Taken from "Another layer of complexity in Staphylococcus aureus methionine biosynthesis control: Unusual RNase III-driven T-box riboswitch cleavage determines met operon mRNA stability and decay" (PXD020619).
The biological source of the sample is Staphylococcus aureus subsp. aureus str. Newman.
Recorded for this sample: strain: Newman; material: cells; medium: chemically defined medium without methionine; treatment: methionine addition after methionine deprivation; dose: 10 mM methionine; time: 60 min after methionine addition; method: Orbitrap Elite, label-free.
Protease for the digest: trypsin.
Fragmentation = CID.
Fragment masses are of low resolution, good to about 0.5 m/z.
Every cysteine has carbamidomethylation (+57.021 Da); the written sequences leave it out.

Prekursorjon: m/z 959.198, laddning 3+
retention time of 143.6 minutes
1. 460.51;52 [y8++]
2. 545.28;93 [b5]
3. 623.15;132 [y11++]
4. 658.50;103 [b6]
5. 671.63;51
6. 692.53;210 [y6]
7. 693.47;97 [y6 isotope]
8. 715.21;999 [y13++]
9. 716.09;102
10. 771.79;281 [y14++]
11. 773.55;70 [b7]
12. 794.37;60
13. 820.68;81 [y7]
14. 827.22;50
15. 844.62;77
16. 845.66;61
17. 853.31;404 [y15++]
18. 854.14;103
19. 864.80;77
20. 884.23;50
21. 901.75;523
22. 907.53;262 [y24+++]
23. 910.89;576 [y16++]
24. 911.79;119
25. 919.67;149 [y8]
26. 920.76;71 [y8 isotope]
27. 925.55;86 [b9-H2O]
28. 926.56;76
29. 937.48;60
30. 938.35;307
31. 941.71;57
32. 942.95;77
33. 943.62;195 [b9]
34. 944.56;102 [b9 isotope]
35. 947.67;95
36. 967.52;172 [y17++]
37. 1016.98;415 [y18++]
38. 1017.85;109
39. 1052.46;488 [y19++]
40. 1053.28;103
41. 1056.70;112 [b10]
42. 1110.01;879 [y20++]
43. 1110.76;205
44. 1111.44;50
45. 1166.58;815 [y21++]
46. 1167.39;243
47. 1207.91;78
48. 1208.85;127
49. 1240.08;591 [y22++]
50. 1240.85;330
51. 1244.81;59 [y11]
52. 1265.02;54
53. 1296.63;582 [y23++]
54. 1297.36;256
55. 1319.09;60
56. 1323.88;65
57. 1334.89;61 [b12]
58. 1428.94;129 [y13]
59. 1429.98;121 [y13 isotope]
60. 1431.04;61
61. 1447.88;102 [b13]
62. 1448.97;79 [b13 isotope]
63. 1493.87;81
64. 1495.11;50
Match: GVQLM(ox)LDAVIDYLPSPLDVKPIIGHR
Posterior probability: 99%
Elemental formula: C131H215N33O37S